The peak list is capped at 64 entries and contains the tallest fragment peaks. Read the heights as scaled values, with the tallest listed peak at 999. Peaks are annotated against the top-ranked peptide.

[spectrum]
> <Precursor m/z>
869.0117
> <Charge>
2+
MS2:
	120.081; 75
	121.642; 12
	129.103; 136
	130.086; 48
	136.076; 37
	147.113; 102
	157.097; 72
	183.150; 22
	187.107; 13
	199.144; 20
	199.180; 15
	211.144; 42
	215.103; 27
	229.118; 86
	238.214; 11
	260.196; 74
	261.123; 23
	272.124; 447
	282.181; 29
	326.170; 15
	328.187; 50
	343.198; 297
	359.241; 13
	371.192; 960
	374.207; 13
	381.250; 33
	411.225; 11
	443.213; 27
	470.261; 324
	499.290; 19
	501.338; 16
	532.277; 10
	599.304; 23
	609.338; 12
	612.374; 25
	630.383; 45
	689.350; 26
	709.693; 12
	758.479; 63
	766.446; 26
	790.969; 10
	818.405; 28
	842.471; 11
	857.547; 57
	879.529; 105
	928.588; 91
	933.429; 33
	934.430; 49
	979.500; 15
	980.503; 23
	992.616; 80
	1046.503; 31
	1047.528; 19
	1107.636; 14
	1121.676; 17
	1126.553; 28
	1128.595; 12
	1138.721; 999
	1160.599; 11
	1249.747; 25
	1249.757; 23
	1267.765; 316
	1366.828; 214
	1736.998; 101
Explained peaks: 129.103 (a1) | 130.086 (y1-17) | 147.113 (y1) | 157.097 (b1) | 183.150 (internal PL-28) | 187.107 (internal DV-28) | 199.144 (internal VV) | 211.144 (internal PL) | 215.103 (internal DV) | 229.118 (internal VE) | 260.196 (y2) | 272.124 (b2) | 282.181 (internal PLA) | 326.170 (internal VEP) | 328.187 (internal VVE) | 343.198 (a3) | 371.192 (b3) | 381.250 (internal PLAV) | 411.225 (internal EPLA) | 443.213 (internal DVVE) | 470.261 (b4) | 499.290 (internal KEQI) | 501.338 (y4) | 599.304 (b5) | 612.374 (y5-18) | 630.383 (y5) | 758.479 (y6) | 790.969 (y14^2+) | 857.547 (y7) | 928.588 (y8) | 1107.636 (b10) | 1138.721 (y10) | 1249.747 (y11-18) | 1267.765 (y11) | 1366.828 (y12)
Best candidate: [+43.0058]-LDVVEPLAVKEQIIK 90%
Molecular formula: C79H137N19O24
Monoisotopic mass: 1736.0084 Da
Precursor mass error: +0.3 ppm
Backbone bonds with an ion: 12 of 14
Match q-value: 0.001
Species: Nitrososphaera viennensis
Measured neutral mass: 1736.009 Da
Residues the ladder does not order: P6-L7, Q12-I13

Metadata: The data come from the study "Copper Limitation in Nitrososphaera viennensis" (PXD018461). Origin (species): Nitrososphaera viennensis EN76. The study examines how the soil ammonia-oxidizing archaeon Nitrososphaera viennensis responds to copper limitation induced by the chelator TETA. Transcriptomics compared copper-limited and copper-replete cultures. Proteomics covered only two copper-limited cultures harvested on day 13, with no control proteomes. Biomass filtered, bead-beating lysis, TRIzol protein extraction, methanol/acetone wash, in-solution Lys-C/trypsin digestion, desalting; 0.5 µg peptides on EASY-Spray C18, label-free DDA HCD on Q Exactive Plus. Sample conditions: strain: EN76; material: cells; treatment: copper limitation (TETA chelator); time: 13 days; extract: TRIzol protein extract. The protein sample was treated with trypsin for digestion. Instrument of acquisition: Q Exactive Plus. Multiply charged fragments may be listed at their singly charged m/z, since the data were charge-deconvoluted.